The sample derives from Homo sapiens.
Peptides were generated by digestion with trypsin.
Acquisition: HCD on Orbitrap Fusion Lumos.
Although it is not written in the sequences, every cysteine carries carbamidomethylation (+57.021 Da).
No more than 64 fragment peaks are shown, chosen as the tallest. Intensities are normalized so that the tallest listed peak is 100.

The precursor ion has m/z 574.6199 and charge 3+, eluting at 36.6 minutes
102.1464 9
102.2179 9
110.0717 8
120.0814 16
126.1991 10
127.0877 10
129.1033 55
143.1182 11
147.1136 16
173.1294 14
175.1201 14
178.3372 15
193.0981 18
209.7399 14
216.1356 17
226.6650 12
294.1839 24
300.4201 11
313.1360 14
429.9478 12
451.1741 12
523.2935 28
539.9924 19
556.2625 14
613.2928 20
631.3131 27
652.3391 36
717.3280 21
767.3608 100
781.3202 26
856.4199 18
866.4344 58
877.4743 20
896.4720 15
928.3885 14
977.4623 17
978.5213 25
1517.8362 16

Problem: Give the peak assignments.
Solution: [(147.11, "y1"), (294.18, "y2"), (523.29, "y4"), (652.34, "y5"), (767.36, "y6"), (866.43, "y7"), (216.14, "b2"), (631.31, "b6"), (856.42, "b8"), (129.10, "y1-H2O"), (977.46, "y8-NH3"), (613.29, "b6-H2O"), (120.08, "imm. F")]

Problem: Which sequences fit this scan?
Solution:
1. SKTEQGPQVDETQFK 99%

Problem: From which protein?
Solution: Aldehyde dehydrogenase, mitochondrial (ALDH2, P05091), residues 354 to 368.

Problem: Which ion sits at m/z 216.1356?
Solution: The annotation at m/z 216.1356 is b2, which stands for the first 2 residues (SK), charge 1+.

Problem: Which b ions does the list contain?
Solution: b2, b6 and b8.